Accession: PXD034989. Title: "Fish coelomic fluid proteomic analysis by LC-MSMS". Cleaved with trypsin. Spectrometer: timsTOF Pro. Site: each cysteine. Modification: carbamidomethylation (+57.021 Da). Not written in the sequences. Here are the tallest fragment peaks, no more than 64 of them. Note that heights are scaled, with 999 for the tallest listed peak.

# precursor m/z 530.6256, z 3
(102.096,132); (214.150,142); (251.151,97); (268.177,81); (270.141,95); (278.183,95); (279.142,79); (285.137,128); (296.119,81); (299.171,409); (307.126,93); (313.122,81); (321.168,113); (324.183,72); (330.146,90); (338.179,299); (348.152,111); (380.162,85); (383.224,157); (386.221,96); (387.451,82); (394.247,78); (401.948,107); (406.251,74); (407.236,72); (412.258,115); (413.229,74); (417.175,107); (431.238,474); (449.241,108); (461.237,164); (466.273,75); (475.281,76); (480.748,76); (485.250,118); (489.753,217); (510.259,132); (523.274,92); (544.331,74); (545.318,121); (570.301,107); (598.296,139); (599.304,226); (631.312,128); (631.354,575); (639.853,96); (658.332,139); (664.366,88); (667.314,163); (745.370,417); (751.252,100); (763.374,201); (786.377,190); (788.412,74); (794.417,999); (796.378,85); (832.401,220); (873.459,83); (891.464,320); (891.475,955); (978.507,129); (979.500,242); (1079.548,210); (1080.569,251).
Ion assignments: 431.238 y3+ +HFK; 544.331 y4+ +I; 631.354 y5+ +S; 794.417 y6+ +Y; 891.475 y7+ +P; 978.507 y8+ +S; 489.753 y8++; 1079.548 y9+ +T; 299.171 b3+ +GIQ; 412.258 b4+ +I; 413.229 y3-H2O+; 873.459 y7-H2O+; 480.748 y8-H2O++; 394.247 b4-H2O+; 639.853 b12-H2O++; 251.151 IH internal; 285.137 HF internal; 338.179 SIH internal; 461.237 PYSI internal; 485.250 SIHF internal; 598.296 PYSIH internal; 745.370 PYSIHF internal
Putative peptide: GIQIVTSPYSIHFK
Est. probability: 99%
PTMs: none
Chemical formula: C75H116N18O20
Matched intensity: 53%
Neutral mass: 1588.855 Da
Order taken from the database: G1-Q3, H12-K14